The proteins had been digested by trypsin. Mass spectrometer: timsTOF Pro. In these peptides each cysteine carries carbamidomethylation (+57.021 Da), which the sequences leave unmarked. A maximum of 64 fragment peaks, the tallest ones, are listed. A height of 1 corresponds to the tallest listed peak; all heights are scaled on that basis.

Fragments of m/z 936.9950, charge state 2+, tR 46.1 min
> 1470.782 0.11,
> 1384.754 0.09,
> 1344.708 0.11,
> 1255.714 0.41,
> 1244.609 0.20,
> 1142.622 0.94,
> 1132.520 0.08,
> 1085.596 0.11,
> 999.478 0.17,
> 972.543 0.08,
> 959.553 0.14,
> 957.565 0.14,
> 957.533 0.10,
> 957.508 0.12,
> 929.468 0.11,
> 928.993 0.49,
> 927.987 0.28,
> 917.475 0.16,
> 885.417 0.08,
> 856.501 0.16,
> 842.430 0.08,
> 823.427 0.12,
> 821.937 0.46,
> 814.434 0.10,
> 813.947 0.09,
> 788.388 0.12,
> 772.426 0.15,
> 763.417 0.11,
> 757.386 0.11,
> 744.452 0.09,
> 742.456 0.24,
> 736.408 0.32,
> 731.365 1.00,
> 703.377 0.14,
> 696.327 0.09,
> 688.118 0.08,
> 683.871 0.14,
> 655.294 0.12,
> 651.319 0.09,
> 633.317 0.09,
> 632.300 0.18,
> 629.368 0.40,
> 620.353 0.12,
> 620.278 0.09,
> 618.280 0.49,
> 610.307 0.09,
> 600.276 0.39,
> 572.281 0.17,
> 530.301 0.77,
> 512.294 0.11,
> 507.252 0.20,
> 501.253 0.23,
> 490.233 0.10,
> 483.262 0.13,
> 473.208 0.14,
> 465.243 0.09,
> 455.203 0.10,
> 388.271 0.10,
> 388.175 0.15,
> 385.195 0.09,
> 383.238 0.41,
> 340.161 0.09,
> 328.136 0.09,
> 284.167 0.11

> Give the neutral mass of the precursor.
Using (m/z − 1.00728) × 2, the mass is 1871.975 Da.

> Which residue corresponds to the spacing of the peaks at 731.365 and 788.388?
The two peaks differ by 57.023; this matches glycine (G), residue mass 57.021.

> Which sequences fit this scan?
MVTASQLGQTNLVFVHK (99%)

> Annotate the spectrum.
284.167 y(2)+ | 383.238 y(3)+ | 530.301 y(4)+ | 629.368 y(5)+ | 742.456 y(6)+ | 856.501 y(7)+ | 957.533 y(8)+ | 1085.596 y(9)+ | 1142.622 y(10)+ | 1255.714 y(11)+ | 1470.782 y(13)+ | 821.937 y(15)++ | 490.233 b(5)+ | 618.280 b(6)+ | 731.365 b(7)+ | 788.388 b(8)+ | 1244.609 b(12)+ | 512.294 y(4)-H2O+ | 683.871 y(12)-NH3++ | 385.195 b(4)-H2O+ | 600.276 b(6)-H2O+ | 999.478 b(10)-H2O+ | 703.377 a(7)+ | 927.987 p-H2O++ | 388.175 internal TASQ | 483.262 internal VFVH